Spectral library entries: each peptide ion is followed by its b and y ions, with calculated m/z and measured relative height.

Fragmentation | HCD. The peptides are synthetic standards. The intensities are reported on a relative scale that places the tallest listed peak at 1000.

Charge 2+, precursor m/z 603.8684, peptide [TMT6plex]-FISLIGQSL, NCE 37
mz[132.102]=140 (y_1)
mz[219.134]=300 (y_2)
mz[377.239]=150 (b_1)
mz[490.323]=190 (b_2)
mz[577.355]=520 (b_3)
mz[690.439]=1000 (b_4)
mz[803.523]=310 (b_5)
mz[860.544]=190 (b_6)
mz[988.603]=50 (b_7)

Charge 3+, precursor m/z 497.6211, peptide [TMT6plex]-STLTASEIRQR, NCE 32
mz[175.119]=296 (y_1)
mz[286.685]=1000 (y_4²⁺)
mz[303.178]=148 (y_2)
mz[317.202]=74 (b_1)
mz[394.722]=37 (y_6²⁺)
mz[418.250]=333 (b_2)
mz[430.241]=74 (y_7²⁺)
mz[480.765]=74 (y_8²⁺)
mz[531.334]=556 (b_3)
mz[537.307]=74 (y_9²⁺)
mz[572.363]=74 (y_4)
mz[587.831]=148 (y_10²⁺)
mz[594.843]=296 (b_9²⁺)
mz[632.382]=444 (b_4)
mz[658.872]=333 (b_10²⁺)
mz[703.419]=259 (b_5)
mz[788.437]=74 (y_6)
mz[790.451]=148 (b_6)
mz[859.474]=37 (y_7)
mz[919.493]=370 (b_7)
mz[960.522]=37 (y_8)

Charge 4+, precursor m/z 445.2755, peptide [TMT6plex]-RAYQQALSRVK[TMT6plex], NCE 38
mz[193.639]=140 (b_1²⁺)
mz[211.153]=20 (y_3³⁺)
mz[229.158]=60 (b_2²⁺)
mz[310.690]=60 (b_3²⁺)
mz[316.226]=30 (y_3²⁺)
mz[359.742]=160 (y_4²⁺)
mz[374.719]=170 (b_4²⁺)
mz[376.276]=680 (y_1)
mz[416.284]=240 (y_5²⁺)
mz[435.253]=240 (b_9³⁺)
mz[438.748]=530 (b_5²⁺)
mz[441.264]=420 (y_9³⁺)
mz[451.803]=570 (y_6²⁺)
mz[474.267]=1000 (b_6²⁺)
mz[475.344]=430 (y_2)
mz[515.832]=480 (y_7²⁺)
mz[530.809]=290 (b_7²⁺)
mz[574.325]=180 (b_8²⁺)
mz[579.861]=140 (y_8²⁺)
mz[620.372]=110 (b_3)
mz[652.375]=20 (b_9²⁺)
mz[661.393]=80 (y_9²⁺)
mz[696.912]=100 (y_10²⁺)
mz[748.430]=70 (b_4)
mz[876.489]=20 (b_5)
mz[947.526]=60 (b_6)

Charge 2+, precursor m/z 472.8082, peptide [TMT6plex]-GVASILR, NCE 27
mz[175.119]=1000 (y_1)
mz[287.192]=60 (b_1)
mz[288.203]=60 (y_2)
mz[386.260]=100 (b_2)
mz[401.287]=20 (y_3)
mz[457.297]=130 (b_3)
mz[488.319]=30 (y_4)
mz[544.329]=590 (b_4)
mz[559.356]=120 (y_5)
mz[657.413]=840 (b_5)
mz[658.425]=260 (y_6)
mz[770.497]=450 (b_6)